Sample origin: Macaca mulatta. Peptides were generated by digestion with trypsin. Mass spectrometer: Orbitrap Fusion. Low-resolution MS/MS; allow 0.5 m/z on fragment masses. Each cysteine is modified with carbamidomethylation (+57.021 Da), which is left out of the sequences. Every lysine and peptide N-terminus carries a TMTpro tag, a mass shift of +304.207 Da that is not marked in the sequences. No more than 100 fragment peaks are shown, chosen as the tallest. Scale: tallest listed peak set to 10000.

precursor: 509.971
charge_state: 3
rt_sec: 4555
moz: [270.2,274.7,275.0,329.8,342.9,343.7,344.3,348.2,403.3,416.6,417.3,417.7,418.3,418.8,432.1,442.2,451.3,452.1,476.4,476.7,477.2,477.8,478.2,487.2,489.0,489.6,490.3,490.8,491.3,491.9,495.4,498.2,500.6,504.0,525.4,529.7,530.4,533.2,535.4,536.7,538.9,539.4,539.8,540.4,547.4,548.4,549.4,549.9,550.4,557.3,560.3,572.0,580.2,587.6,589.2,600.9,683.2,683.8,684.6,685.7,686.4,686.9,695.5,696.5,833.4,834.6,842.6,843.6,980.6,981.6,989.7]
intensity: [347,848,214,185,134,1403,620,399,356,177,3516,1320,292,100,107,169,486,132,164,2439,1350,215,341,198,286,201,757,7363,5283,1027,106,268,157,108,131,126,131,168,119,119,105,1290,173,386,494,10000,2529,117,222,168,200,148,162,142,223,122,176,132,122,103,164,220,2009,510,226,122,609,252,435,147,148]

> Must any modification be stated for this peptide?
No reportable modification.

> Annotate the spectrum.
m/z 451.3: y1
m/z 548.4: y2
m/z 274.7: y2^2
m/z 695.5: y3
m/z 842.6: y4
m/z 270.2: b2^2
m/z 343.7: b3^2
m/z 833.4: b4
m/z 417.3: b4^2
m/z 980.6: b5
m/z 490.8: b5^2
m/z 539.4: b2 or b6^2
m/z 549.4: y2 isotope
m/z 696.5: y3 isotope
m/z 834.6: b4 isotope
m/z 843.6: y4 isotope
m/z 981.6: b5 isotope

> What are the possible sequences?
  PHFFFPK (almost certain, 98%)

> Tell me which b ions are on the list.
b2, b3, b4 and b5.

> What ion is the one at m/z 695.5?
Identity of m/z 695.5: y3 - the last 3 residues (FPK), charge 1+.